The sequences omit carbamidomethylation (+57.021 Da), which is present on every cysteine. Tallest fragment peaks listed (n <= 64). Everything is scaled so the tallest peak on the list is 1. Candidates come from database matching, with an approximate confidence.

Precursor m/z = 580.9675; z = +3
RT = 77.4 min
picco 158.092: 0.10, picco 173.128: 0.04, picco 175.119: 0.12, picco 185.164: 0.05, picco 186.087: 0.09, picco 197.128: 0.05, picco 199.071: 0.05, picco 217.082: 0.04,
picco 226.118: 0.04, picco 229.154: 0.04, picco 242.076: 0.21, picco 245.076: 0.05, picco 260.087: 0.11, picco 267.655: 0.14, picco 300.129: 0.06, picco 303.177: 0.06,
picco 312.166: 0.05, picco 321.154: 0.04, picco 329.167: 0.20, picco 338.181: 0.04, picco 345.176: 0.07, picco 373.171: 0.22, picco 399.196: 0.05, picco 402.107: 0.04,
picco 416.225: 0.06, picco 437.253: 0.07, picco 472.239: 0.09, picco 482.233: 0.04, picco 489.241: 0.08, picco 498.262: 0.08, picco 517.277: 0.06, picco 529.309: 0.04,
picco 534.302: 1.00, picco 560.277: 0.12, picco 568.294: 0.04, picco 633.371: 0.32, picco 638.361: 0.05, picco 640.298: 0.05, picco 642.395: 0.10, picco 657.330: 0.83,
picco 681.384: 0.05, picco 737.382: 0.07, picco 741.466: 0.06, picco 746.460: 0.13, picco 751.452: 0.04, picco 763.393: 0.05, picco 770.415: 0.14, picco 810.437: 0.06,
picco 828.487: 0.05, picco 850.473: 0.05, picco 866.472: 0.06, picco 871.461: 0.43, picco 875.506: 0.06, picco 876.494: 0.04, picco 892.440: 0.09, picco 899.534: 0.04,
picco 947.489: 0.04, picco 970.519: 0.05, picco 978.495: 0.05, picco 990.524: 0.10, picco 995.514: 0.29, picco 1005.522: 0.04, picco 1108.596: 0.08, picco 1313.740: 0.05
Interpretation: [Carbamyl]-SELVANNVTLPAGEQR (confidence 99%)
Modifications: carbamylation on the N-terminus | Monoisotopic mass: 1739.8802 Da | Error: +0.3 ppm | Matched intensity: 31% | Protein match: Lamina-associated polypeptide 2, isoform alpha (TMPO, P42166) | Protein's organism: Homo sapiens | Measured neutral mass: 1739.881 Da | Residues whose order the peaks leave open: S1-E2, A5-V8, G13-E14
Annotated peaks: 175.119 (y1+), 303.177 (y2+), 489.241 (y4+), 560.277 (y5+), 329.167 (y6++), 770.415 (y7+), 871.461 (y8+), 260.087 (b2+), 373.171 (b3+), 472.239 (b4+), 158.092 (y1-NH3+), 242.076 (b2-H2O+), 640.298 (b6-NH3+), 345.176 (a3+), 186.087 (int(AN)), 226.118 (int(PAG)), 300.129 (int(ANN)), 399.196 (int(VANN))

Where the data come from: The origin of the sample is Homo sapiens. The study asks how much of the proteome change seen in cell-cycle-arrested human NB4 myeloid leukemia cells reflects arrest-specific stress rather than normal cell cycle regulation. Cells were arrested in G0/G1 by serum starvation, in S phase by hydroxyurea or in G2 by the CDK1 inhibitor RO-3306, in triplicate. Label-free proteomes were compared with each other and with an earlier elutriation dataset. Sample conditions: strain: NB4; material: cells; medium: RPMI-1640; method: label-free nanoLC-MS/MS, Q Exactive, Top10 HCD. The proteins underwent trypsin digestion. Precursors were fragmented using HCD.